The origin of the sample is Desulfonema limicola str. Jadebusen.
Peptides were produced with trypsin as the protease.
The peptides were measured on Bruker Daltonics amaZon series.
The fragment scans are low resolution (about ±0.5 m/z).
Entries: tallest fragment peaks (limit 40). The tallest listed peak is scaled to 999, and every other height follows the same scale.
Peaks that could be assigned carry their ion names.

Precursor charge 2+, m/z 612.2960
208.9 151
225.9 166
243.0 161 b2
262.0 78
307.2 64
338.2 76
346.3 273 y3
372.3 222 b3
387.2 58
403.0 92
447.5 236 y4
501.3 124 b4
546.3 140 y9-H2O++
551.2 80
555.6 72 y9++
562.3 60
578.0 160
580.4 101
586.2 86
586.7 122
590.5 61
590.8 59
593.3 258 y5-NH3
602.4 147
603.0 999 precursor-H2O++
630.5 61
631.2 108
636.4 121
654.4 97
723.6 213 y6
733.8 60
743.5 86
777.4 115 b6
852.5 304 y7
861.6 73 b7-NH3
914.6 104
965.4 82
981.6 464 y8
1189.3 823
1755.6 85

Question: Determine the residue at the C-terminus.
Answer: Arginine, i.e. R.

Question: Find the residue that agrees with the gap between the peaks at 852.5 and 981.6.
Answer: The step is 129.1; glutamate (E) has residue mass 129.0 and matches it.

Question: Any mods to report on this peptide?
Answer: No, there is none to report.

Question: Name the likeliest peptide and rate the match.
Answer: NQEEIYTGNR
Est. probability: 99%
Also possible: none close

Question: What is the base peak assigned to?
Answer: m/z 603.0 is precursor-H2O++: the whole peptide after loss of water.